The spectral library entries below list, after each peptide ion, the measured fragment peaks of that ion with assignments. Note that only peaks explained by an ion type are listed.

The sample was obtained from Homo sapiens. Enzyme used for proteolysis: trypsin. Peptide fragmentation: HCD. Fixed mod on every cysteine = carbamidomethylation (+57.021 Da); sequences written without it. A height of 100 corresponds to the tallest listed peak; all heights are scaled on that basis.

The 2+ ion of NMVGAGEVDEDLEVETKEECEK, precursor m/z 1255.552
218.096|53% a2, 246.090|100% b2, 345.158|70% b3, 402.179|26% b4, 436.187|43% y3, 473.216|20% b5
565.225|38% y4, 642.254|30% b7-NH3, 659.279|29% b7, 694.272|40% y5, 758.346|19% b8, 822.366|36% y6
873.374|19% b9, 923.411|76% y7, 1019.447|21% y17^2+, 1052.456|79% y8, 1083.469|60% y19^2+, 1133.007|61% y20^2+
1151.520|54% y9, 1246.544|27% precursor-H2O^2+, 1247.041|77% precursor-NH3^2+, 1280.571|34% y10, 1393.660|32% y11, 1508.664|44% y12
1637.694|45% y13, 1752.761|72% y14, 1851.806|39% y15, 1980.859|20% y16, 2165.924|44% y19
Confidence: 99%

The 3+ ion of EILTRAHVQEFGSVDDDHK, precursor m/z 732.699
110.072|83% immonium H, 120.081|23% immonium F, 129.103|37% y1-H2O, 130.086|22% y1-NH3, 147.113|40% y1, 199.181|39% internal IL-CO
215.139|100% a2, 227.175|18% internal IL, 228.135|19% internal VQ, 243.135|30% b2, 266.161|36% y2-H2O, 284.172|79% y2
402.230|19% b7-H2O^2+, 411.235|62% b7^2+, 460.771|31% b8^2+, 515.796|26% b9-H2O^2+, 524.799|47% b9^2+, 580.318|29% b10-H2O^2+
589.321|69% b10^2+, 662.850|18% b11^2+, 663.355|19% b11^2+ iso1, 726.693|36% precursor-H2O^3+, 727.026|69% precursor-NH3^3+, 821.464|52% b7
872.376|51% y8, 920.535|33% b8, 977.474|30% y17^2+, 1019.452|34% y9, 1148.481|25% y10
Confidence: 99%

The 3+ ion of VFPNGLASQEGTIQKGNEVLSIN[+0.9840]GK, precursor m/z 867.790
101.072|12% immonium Q, 120.081|100% immonium F, 129.103|68% y1-H2O, 130.087|10% y1-NH3, 147.113|15% y1, 172.072|8% internal NG
184.108|9% internal PN-CO, 186.124|10% y2-H2O, 201.124|8% internal LS, 204.134|54% y2, 212.103|40% internal PN, 219.149|57% a2
242.150|9% internal IQ, 247.145|12% b2, 269.125|47% internal PNG, 285.156|10% internal NGL, 301.151|9% y3-H2O, 319.161|59% y3
382.210|14% internal PNGL, 432.247|15% y4, 453.247|8% internal PNGLA, 519.278|32% y5, 632.362|19% y6, 731.436|7% y7
951.993|8% y18^2+, 952.500|10% y18^2+ iso1, 987.513|11% y19^2+, 1031.539|21% y10, 1159.632|10% y11
Confidence: 99%